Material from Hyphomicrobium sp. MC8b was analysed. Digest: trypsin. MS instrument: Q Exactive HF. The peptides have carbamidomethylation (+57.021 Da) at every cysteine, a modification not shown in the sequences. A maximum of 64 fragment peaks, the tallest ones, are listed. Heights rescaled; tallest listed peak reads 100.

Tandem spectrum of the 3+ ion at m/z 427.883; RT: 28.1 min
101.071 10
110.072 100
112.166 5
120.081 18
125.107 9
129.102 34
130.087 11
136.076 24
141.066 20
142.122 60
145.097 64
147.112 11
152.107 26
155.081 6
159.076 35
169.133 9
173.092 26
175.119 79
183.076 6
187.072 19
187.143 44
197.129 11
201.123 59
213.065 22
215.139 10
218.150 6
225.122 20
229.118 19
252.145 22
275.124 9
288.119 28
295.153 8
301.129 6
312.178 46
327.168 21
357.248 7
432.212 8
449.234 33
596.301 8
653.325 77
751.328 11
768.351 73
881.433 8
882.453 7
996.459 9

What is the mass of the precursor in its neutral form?
Neutral mass = 3 × (m/z − 1.00728) = 1280.627 Da.

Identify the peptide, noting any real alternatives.
1) LTADIDGFHHR (99%)

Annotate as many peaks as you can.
[(110.072, "immonium H"), (120.081, "immonium F"), (145.097, "internal-TA-28"), (155.081, "internal-TA-18"), (159.076, "internal-AD-28"), (173.092, "internal-TA"), (175.119, "y(1)"), (187.072, "internal-AD"), (187.143, "a(2)"), (197.129, "b(2)-18"), (201.123, "internal-DI-28"), (215.139, "b(2)"), (225.122, "y(3)^2+"), (229.118, "internal-DI"), (275.124, "internal-HH"), (288.119, "internal-TAD"), (295.153, "y(2)-17"), (312.178, "y(2)"), (327.168, "y(5)^2+"), (432.212, "y(3)-17"), (449.234, "y(3)"), (596.301, "y(4)"), (653.325, "y(5)"), (751.328, "y(6)-17"), (768.351, "y(6)"), (881.433, "y(7)"), (996.459, "y(8)")]